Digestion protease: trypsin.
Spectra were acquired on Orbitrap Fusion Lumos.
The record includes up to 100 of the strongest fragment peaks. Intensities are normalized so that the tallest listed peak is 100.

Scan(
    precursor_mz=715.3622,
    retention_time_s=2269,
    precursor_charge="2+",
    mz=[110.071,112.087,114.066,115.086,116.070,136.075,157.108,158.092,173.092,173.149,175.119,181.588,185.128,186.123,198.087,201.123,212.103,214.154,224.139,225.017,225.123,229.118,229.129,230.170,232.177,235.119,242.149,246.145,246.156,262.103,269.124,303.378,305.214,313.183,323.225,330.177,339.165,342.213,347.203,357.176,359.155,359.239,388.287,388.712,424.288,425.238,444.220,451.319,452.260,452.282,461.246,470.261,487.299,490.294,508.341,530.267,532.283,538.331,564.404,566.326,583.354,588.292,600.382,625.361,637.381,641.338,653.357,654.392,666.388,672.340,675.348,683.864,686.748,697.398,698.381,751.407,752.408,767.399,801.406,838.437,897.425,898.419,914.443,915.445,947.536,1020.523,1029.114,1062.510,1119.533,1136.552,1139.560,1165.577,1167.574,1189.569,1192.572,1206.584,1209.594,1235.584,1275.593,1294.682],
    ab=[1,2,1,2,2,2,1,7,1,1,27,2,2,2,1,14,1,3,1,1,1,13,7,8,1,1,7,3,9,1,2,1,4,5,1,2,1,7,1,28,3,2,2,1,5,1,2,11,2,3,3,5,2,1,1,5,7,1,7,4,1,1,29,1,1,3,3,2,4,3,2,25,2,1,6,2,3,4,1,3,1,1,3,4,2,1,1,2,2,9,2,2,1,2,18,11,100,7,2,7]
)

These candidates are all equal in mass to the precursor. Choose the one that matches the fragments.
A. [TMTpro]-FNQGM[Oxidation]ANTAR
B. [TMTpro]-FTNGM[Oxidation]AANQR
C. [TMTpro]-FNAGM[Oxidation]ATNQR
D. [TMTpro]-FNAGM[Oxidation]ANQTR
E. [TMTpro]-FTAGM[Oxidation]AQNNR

A, [TMTpro]-FNQGM[Oxidation]ANTAR. Matched b and y ions stand at 8 for A, 2 for B, 3 for C, 3 for D and 2 for E.

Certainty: high, 99%
Annotation: y1 = 175.12, y2 = 246.16, y3 = 347.20, y4 = 461.25, y5 = 532.28, b1 = 452.28, b2 = 566.33, b4 = 751.41, y1-H2O = 157.11, y1-NH3 = 158.09, y2-NH3 = 229.13, y3-NH3 = 330.18, y4-NH3 = 444.22, y7-CH4SO = 672.34, y9-CH4SO = 914.44, a1 = 424.29, a2 = 538.33, a3 = 666.39, immonium R-NH3 = 112.09, intact tag = 305.21